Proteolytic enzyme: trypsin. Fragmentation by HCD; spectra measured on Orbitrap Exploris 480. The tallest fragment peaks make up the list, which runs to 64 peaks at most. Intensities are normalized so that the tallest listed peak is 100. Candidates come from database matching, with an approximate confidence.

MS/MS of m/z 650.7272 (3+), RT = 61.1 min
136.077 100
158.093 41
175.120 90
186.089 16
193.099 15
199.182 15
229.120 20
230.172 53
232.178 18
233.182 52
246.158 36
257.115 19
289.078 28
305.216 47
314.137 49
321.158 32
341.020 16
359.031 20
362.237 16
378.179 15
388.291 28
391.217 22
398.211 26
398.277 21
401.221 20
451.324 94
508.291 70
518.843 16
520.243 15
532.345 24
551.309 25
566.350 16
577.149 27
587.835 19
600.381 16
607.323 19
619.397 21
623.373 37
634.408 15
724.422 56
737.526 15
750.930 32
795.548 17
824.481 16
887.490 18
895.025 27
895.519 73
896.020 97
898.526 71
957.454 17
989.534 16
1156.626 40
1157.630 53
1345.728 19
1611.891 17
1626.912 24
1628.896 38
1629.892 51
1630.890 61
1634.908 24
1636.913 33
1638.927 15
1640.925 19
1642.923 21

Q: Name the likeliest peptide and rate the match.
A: [+304.2071]-GK[+304.2071]PATYTGDK[+304.2071]
ID confidence: 0.99

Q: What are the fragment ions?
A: 136.077 = imm Y, 451.324 = y1+, 724.422 = y4+, 1157.630 = y8+ isotope, 305.216 = tag ion, 1156.626 = y8+, 623.373 = y3+, 532.345 = b5++, 887.490 = y5+, 566.350 = y2+, 362.237 = b1+